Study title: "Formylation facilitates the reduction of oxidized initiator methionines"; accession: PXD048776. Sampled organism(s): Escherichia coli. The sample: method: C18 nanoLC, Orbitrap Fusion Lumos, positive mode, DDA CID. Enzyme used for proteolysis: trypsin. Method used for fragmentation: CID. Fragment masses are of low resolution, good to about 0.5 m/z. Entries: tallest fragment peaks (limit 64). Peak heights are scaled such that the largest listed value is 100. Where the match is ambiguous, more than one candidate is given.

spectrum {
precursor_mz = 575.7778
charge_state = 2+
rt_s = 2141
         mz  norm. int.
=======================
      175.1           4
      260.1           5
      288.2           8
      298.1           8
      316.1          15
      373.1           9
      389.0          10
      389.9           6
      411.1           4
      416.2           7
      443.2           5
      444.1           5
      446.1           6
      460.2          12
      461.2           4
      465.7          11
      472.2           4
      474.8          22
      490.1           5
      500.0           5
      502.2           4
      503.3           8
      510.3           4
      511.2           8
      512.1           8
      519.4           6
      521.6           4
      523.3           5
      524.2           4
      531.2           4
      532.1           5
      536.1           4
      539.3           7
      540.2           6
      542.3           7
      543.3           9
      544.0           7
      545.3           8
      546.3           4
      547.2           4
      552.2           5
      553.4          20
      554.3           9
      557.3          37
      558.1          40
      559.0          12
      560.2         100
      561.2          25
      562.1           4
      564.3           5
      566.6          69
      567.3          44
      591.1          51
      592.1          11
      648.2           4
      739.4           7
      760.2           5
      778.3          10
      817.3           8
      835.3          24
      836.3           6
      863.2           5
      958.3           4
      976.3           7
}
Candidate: SDIGW[Dioxidation]GSQIR
Estimated probability: 90%
Chemical formula: C48H75N15O18
Theoretical neutral mass: 1149.5415 Da
Precursor mass error: -0.4 ppm
Matched intensity: 52%
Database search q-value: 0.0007
From protein: Peptide chain release factor 2 (prfB, P66024)
Organism: Escherichia coli
Precursor neutral mass: 1149.541 Da
Order not fixed by the main ion series: S1-D2
Peak annotations: 560.2 = y5; 566.6 = parent-H2O 2+; 591.1 = b5; 561.2 = y5 isotope; 835.3 = y7; 474.8 = y8 2+; 316.1 = b3; 592.1 = b5 isotope; 465.7 = y8-H2O 2+; 778.3 = y6; 373.1 = b4; 298.1 = b3-H2O; 817.3 = y7-H2O; 503.3 = y4; 976.3 = b9; 416.2 = y3; 836.3 = y7 isotope; 863.2 = b8; 760.2 = y6-H2O; 958.3 = b9-H2O; 648.2 = b6